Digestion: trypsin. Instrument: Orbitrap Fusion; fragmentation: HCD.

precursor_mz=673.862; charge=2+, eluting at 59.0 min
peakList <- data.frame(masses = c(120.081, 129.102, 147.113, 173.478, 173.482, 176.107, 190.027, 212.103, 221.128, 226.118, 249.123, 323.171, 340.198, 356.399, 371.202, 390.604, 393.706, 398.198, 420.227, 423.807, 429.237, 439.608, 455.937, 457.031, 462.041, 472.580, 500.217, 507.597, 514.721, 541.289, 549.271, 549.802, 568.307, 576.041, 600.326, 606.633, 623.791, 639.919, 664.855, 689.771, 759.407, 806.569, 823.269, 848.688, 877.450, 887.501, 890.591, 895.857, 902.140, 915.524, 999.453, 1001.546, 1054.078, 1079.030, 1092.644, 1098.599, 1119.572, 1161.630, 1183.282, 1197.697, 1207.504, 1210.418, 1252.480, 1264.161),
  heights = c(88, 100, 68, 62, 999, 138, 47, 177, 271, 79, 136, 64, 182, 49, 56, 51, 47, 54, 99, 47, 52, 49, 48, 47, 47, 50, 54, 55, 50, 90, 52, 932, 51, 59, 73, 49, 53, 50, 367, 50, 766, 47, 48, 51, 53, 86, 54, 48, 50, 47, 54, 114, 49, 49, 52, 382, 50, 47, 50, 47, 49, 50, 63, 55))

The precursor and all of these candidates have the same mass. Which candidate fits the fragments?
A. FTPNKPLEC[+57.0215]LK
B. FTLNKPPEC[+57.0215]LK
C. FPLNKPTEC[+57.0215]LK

A
Count of matched b and y ions: 10 for A, 7 for B and 4 for C.

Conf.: 99%
Peak labels:
y1 147.113
y3 420.227
y4 549.271
y6 759.407
y7 887.501
y8 1001.546
y9 1098.599
y9^2 549.802
y10^2 600.326
b2 249.123
y1-H2O 129.102
y5-NH3^2 323.171
y6-H2O^2 371.202
y9-NH3^2 541.289
a2 221.128
parent-H2O^2 664.855
internal PN 212.103
internal PNK 340.198
internal PLEC[+57.0215] 500.217
Imm-F 120.081